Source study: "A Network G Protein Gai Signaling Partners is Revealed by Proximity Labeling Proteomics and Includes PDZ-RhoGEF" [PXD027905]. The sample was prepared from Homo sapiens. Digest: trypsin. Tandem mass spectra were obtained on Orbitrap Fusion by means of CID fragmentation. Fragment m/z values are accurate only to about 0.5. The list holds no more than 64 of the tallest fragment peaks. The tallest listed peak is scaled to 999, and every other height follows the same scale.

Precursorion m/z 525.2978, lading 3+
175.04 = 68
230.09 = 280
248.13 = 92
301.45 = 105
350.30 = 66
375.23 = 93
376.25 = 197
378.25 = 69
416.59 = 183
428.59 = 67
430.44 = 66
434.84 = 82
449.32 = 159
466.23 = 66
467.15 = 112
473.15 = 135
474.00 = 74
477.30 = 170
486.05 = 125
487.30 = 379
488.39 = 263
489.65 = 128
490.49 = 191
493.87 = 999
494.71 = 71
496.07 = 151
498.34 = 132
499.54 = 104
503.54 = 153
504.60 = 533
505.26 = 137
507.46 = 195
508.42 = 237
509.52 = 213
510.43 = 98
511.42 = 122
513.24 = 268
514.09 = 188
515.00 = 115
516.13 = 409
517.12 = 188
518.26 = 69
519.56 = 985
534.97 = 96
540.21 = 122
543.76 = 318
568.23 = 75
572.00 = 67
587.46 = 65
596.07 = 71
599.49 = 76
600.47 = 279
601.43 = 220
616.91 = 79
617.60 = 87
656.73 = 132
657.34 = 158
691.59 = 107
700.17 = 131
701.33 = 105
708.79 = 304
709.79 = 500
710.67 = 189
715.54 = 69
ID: [TMT6plex]-RAQNC[Carbamidomethyl]NILLSR
ID confidence: 0.99
Other candidates: none found
Modifications: a TMT 6/10/11-plex tag on the N-terminus and carbamidomethylation on C5 | Theoretical neutral mass: 1572.8721 Da | Precursor mass error: -0.4 ppm | Intensity explained: 20% | Bond coverage: 5 of 10 | Protein: Disheveled-associated activator of morphogenesis 1 (DAAM1, Q9Y4D1) | Residues: 692-702
Matched peaks:
175.04 = 68 = y1
230.09 = 280 = none
248.13 = 92 = none
301.45 = 105 = y5^2
350.30 = 66 = none
375.23 = 93 = y3
376.25 = 197 = none
378.25 = 69 = none
416.59 = 183 = none
428.59 = 67 = none
430.44 = 66 = b5^2
434.84 = 82 = none
449.32 = 159 = none
466.23 = 66 = none
467.15 = 112 = none
473.15 = 135 = none
474.00 = 74 = none
477.30 = 170 = none
486.05 = 125 = none
487.30 = 379 = b6^2
488.39 = 263 = none
489.65 = 128 = none
490.49 = 191 = none
493.87 = 999 = none
494.71 = 71 = none
496.07 = 151 = none
498.34 = 132 = none
499.54 = 104 = none
503.54 = 153 = none
504.60 = 533 = none
505.26 = 137 = none
507.46 = 195 = none
508.42 = 237 = none
509.52 = 213 = none
510.43 = 98 = none
511.42 = 122 = none
513.24 = 268 = none
514.09 = 188 = none
515.00 = 115 = none
516.13 = 409 = none
517.12 = 188 = none
518.26 = 69 = none
519.56 = 985 = precursor-H2O^3
534.97 = 96 = none
540.21 = 122 = none
543.76 = 318 = b7^2
568.23 = 75 = none
572.00 = 67 = none
587.46 = 65 = none
596.07 = 71 = none
599.49 = 76 = none
600.47 = 279 = b8^2
601.43 = 220 = none
616.91 = 79 = none
617.60 = 87 = none
656.73 = 132 = none
657.34 = 158 = none
691.59 = 107 = none
700.17 = 131 = none
701.33 = 105 = none
708.79 = 304 = none
709.79 = 500 = none
710.67 = 189 = none
715.54 = 69 = y6